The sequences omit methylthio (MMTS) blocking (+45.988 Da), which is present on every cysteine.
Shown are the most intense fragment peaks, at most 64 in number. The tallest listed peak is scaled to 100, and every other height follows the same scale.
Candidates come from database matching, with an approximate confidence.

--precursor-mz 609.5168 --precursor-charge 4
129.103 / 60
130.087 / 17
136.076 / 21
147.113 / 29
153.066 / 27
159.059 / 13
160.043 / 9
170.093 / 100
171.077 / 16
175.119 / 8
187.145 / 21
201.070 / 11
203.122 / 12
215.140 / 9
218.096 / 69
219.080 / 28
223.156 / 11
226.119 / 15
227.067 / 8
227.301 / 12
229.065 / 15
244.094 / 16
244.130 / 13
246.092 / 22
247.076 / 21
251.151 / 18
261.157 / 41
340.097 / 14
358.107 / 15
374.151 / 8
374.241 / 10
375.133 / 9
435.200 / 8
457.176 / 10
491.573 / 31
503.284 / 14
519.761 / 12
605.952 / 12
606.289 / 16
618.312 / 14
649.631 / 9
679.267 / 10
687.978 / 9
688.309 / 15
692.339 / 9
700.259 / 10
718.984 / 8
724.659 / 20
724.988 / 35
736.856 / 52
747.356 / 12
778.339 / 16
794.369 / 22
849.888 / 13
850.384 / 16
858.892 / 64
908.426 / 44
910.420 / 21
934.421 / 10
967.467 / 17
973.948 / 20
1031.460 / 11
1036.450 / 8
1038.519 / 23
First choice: NMQDMVEDYRN[+0.9840]KYEDEINK (90%) / NMQDMVEDYR[+0.9840]NKYEDEINK (5%)
Same sequence; the site is what is uncertain.
Modifications: deamidation on N11
Elemental formula: C101H155N27O39S2
Matched intensity: 63%
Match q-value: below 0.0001
Protein match: Keratin, type II cytoskeletal 1 (KRT1, P04264)
Species: Homo sapiens
Residues whose order the peaks leave open: N1-M2, Y9-N11
Marked peaks for the leading candidate:
y1-18: 129.10
y1-17: 130.09
immonium Y: 136.08
y1: 147.11
a2: 218.10
int DM-28: 219.08
b2-17: 229.07
int QD: 244.09
y2-17: 244.13
b2: 246.09
int DM: 247.08
y2: 261.16
b3: 374.15
y3: 374.24
int MQD: 375.13
int DYR: 435.20
y11^3: 491.57
y4: 503.28
y8^2: 519.76
y14^3: 605.95
y14^3 iso1: 606.29
y5: 618.31
y15^3: 649.63
y16^3: 687.98
y16^3 iso1: 688.31
y11^2: 736.86
y6: 747.36
y12^2: 794.37
y13-18^2: 849.89
y13-17^2: 850.38
y13^2: 858.89
y14^2: 908.43
y7: 910.42
y15^2: 973.95
y16^2: 1031.46
y8: 1038.52

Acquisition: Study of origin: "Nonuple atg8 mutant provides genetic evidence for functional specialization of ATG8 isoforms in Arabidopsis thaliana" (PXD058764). Biological source: Arabidopsis thaliana. Proteolysis: trypsin. The spectra come from Orbitrap Exploris 480, and fragmentation was by HCD.